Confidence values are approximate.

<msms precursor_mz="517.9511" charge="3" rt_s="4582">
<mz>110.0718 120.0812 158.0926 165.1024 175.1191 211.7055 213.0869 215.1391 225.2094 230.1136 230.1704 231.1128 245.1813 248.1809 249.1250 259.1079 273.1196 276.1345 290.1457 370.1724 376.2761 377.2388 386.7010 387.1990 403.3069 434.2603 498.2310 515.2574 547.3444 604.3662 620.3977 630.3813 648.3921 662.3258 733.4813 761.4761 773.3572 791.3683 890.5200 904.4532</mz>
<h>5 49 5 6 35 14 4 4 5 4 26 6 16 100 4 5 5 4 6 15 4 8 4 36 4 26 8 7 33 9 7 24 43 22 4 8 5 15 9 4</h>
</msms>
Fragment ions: 175.1191 -> y1 | 290.1457 -> y2 | 387.1990 -> y3 | 515.2574 -> y4 | 662.3258 -> y5 | 791.3683 -> y6 | 904.4532 -> y7 | 377.2388 -> b1 | 434.2603 -> b2 | 547.3444 -> b3 | 648.3921 -> b4 | 761.4761 -> b5 | 890.5200 -> b6 | 158.0926 -> y1-NH3 | 273.1196 -> y2-NH3 | 370.1724 -> y3-NH3 | 498.2310 -> y4-NH3 | 249.1250 -> y4-H2O²⁺ | 773.3572 -> y6-H2O | 630.3813 -> b4-H2O | 620.3977 -> a4 | 733.4813 -> a5 | 213.0869 -> int PD | 215.1391 -> int LT | 276.1345 -> int FQ | 120.0812 -> imm F | 230.1704 -> cleaved tag
Candidate: [TMT6plex]-FGLTIEFQPDR (0.99)
Molecular formula: C69[13C]4H111N16[15N]O20; Calculated mass: 1550.8296 Da; Share of listed intensity explained: 70%; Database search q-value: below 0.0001; Precursor neutral mass: 1550.831 Da; Residues the ladder does not order: none

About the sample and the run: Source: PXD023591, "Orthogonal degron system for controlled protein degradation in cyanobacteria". The sample was sourced from Synechococcus elongatus PCC 7942 = FACHB-805. Sample conditions: strain: PCC 7942; method: TMT labelling, nanoLC-MS/MS Q Exactive HF-X, HCD DDA; mixed conditions: uninduced, 2 h induced, 4 h induced degron system (3 replicates each). Proteins were subjected to digestion with trypsin.